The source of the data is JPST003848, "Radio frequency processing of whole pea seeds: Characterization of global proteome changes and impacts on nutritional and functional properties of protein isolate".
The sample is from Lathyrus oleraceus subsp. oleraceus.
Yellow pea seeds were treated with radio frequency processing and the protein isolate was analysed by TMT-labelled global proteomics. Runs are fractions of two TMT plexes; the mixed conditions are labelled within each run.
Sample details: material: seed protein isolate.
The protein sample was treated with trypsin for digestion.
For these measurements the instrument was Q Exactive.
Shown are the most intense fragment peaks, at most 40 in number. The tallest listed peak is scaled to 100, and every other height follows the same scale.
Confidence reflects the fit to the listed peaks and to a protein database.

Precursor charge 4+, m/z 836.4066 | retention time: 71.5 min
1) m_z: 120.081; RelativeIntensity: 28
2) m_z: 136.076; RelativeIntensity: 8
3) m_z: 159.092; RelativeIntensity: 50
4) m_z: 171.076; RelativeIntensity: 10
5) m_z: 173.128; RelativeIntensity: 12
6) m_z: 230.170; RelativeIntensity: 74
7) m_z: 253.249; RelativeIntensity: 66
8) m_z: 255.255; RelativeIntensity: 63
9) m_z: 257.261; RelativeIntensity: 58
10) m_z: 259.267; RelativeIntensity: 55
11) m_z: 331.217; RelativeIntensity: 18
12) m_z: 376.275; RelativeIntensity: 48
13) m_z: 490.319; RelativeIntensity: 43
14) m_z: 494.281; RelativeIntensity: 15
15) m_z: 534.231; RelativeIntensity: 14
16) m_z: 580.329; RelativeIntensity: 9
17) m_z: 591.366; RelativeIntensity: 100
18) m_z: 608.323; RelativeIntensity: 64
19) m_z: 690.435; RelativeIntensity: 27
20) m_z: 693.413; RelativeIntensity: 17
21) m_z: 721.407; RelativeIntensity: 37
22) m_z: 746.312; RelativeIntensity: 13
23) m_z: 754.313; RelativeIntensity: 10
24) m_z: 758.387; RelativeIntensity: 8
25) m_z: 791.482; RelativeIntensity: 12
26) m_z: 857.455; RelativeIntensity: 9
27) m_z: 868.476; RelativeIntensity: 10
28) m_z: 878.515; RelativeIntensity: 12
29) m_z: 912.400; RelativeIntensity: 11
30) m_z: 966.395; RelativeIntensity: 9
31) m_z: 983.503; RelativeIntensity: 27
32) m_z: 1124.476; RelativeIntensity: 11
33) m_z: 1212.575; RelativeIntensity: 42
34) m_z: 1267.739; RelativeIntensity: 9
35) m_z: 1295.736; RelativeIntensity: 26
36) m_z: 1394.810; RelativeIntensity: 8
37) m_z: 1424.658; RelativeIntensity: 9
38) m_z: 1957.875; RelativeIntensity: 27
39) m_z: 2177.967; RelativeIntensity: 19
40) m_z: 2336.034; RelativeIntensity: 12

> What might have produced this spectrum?
(tmt)-TYNIFDNDPDFRDDYGWTSTVTNK(tmt) (99%)

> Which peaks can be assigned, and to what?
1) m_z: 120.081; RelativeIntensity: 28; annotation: immonium F
2) m_z: 136.076; RelativeIntensity: 8; annotation: immonium Y
3) m_z: 159.092; RelativeIntensity: 50; annotation: immonium W
4) m_z: 171.076; RelativeIntensity: 10; annotation: ?
5) m_z: 173.128; RelativeIntensity: 12; annotation: ?
6) m_z: 230.170; RelativeIntensity: 74; annotation: tag ion
7) m_z: 253.249; RelativeIntensity: 66; annotation: ?
8) m_z: 255.255; RelativeIntensity: 63; annotation: ?
9) m_z: 257.261; RelativeIntensity: 58; annotation: ?
10) m_z: 259.267; RelativeIntensity: 55; annotation: ?
11) m_z: 331.217; RelativeIntensity: 18; annotation: b1
12) m_z: 376.275; RelativeIntensity: 48; annotation: y1
13) m_z: 490.319; RelativeIntensity: 43; annotation: y2
14) m_z: 494.281; RelativeIntensity: 15; annotation: b2
15) m_z: 534.231; RelativeIntensity: 14; annotation: internal DFRD
16) m_z: 580.329; RelativeIntensity: 9; annotation: a3
17) m_z: 591.366; RelativeIntensity: 100; annotation: y3
18) m_z: 608.323; RelativeIntensity: 64; annotation: b3
19) m_z: 690.435; RelativeIntensity: 27; annotation: y4
20) m_z: 693.413; RelativeIntensity: 17; annotation: a4
21) m_z: 721.407; RelativeIntensity: 37; annotation: b4
22) m_z: 746.312; RelativeIntensity: 13; annotation: internal PDFRDD
23) m_z: 754.313; RelativeIntensity: 10; annotation: ?
24) m_z: 758.387; RelativeIntensity: 8; annotation: ?
25) m_z: 791.482; RelativeIntensity: 12; annotation: y5
26) m_z: 857.455; RelativeIntensity: 9; annotation: ?
27) m_z: 868.476; RelativeIntensity: 10; annotation: b5
28) m_z: 878.515; RelativeIntensity: 12; annotation: y6
29) m_z: 912.400; RelativeIntensity: 11; annotation: ?
30) m_z: 966.395; RelativeIntensity: 9; annotation: ?
31) m_z: 983.503; RelativeIntensity: 27; annotation: b6
32) m_z: 1124.476; RelativeIntensity: 11; annotation: ?
33) m_z: 1212.575; RelativeIntensity: 42; annotation: b8
34) m_z: 1267.739; RelativeIntensity: 9; annotation: ?
35) m_z: 1295.736; RelativeIntensity: 26; annotation: ?
36) m_z: 1394.810; RelativeIntensity: 8; annotation: ?
37) m_z: 1424.658; RelativeIntensity: 9; annotation: b10
38) m_z: 1957.875; RelativeIntensity: 27; annotation: b14
39) m_z: 2177.967; RelativeIntensity: 19; annotation: b16
40) m_z: 2336.034; RelativeIntensity: 12; annotation: ?

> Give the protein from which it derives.
Cupin type-1 domain-containing protein (KIW84_024656, A0A9D5BCZ9, Pisum sativum), residues 244 to 267.